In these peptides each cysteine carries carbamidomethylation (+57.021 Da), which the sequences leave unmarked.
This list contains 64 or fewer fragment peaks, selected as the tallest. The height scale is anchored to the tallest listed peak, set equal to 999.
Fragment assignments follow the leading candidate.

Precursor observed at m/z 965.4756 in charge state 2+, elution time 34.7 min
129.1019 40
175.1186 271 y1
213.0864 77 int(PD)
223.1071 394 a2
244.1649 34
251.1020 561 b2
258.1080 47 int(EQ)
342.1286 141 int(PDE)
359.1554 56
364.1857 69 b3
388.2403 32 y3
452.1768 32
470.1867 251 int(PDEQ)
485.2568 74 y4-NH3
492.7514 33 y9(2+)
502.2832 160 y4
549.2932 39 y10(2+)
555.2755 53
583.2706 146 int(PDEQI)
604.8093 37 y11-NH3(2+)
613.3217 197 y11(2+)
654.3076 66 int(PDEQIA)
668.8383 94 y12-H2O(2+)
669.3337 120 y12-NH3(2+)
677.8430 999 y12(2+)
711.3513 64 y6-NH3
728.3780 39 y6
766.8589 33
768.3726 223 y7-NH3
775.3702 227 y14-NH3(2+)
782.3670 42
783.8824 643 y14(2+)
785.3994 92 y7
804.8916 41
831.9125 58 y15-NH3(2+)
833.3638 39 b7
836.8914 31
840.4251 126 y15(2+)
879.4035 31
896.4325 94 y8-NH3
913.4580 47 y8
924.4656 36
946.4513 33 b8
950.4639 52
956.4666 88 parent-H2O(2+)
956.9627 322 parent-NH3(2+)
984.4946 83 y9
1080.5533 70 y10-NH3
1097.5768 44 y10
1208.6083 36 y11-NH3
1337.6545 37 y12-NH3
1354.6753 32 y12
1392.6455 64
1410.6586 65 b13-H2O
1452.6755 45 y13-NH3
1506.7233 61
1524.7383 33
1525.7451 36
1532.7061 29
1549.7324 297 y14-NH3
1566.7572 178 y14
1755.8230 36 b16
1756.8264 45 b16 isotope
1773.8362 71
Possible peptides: {"SYIPDEQIAQGPENGRR": 0.99}
Molecular formula: C81H128N26O29
Theoretical neutral mass: 1928.9341 Da
Explained intensity: 90%
Neutral mass: 1928.937 Da
Residues whose order the peaks leave open: S1-Y2, P4-D5, P12-E13, G15-R16

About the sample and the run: Species of origin: Homo sapiens. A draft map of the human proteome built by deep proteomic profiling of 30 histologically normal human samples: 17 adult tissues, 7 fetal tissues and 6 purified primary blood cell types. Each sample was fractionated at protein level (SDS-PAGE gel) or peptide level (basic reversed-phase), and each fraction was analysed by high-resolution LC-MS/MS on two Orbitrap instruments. Sample details: clinical group: histologically normal; time: fetal; material: liver; extract: basic reversed-phase peptide fractionation; method: basic reversed-phase fractionation, LTQ Orbitrap Elite; fraction: 15. Fragmentation | HCD.